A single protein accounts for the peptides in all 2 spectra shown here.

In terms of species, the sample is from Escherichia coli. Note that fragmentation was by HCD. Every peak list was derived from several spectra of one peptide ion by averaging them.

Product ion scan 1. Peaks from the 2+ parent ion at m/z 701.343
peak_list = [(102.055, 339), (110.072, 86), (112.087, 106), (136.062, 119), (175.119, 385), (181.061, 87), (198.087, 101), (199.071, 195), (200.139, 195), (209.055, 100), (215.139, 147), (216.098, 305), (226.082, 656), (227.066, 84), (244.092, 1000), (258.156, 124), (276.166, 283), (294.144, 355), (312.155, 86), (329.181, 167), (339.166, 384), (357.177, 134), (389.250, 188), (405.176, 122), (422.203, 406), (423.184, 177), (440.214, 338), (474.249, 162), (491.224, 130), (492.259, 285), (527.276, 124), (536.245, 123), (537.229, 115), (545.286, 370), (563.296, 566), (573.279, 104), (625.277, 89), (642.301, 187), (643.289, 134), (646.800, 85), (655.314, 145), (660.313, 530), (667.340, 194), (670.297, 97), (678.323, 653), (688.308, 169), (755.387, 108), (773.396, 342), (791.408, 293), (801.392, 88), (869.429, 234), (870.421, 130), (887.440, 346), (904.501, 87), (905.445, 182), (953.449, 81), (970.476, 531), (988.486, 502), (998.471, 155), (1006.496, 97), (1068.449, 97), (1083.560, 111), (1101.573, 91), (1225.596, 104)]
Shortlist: {"ENIT[-18.0106]NLDAC[+57.0215]ITR": "99%"}
Peak assignments:
* 102.055 = a1
* 112.087 = immonium R-NH3
* 175.119 = y1
* 216.098 = a2
* 226.082 = b2-H2O
* 227.066 = b2-NH3
* 244.092 = b2
* 258.156 = y2-H2O
* 276.166 = y2
* 329.181 = a3
* 339.166 = b3-H2O
* 357.177 = b3
* 389.250 = y3
* 422.203 = b4-H2O
* 423.184 = b4-NH3
* 440.214 = b4
* 536.245 = b5-H2O
* 537.229 = b5-NH3
* 667.340 = b6

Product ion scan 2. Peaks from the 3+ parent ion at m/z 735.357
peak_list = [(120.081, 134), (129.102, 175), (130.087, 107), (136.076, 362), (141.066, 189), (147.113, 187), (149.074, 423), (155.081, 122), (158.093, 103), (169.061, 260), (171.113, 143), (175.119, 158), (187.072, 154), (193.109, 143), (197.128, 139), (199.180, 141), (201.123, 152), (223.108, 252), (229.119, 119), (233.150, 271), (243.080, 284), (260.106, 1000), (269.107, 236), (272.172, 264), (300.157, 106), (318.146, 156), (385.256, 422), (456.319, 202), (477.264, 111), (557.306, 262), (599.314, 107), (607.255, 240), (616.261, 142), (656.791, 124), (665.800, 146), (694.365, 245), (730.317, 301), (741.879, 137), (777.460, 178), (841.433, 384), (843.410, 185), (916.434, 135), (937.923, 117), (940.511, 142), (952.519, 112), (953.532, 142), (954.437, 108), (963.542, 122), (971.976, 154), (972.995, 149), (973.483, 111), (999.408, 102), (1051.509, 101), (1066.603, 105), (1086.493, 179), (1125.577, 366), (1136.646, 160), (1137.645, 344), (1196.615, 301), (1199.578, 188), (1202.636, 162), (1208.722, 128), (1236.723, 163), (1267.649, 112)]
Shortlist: {"MQIGEYTNAAGQVFHGDIPR": "99%"}
Peak assignments:
* 120.081 = immonium F
* 136.076 = immonium Y
* 158.093 = y1-NH3
* 175.119 = y1
* 243.080 = b2-NH3
* 260.106 = b2
* 272.172 = y2
* 300.157 = internal-IGE
* 385.256 = y3
* 557.306 = y5
* 694.365 = y6
* 741.879 = y14²⁺
* 841.433 = y7
* 916.434 = y17²⁺
* 940.511 = y8
* 972.995 = y18²⁺
* 973.483 = y18²⁺ isotope
* 1125.577 = y10
* 1196.615 = y11
* 1267.649 = y12

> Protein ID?
PTS system glucose-specific EIICB component (ptsG, P69786).

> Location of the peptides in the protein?
MQIGEYTNAAGQVFHGDIPR (220-239), ENITNLDACITR (413-424).

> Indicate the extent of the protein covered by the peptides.
32 out of 477 residues (7%).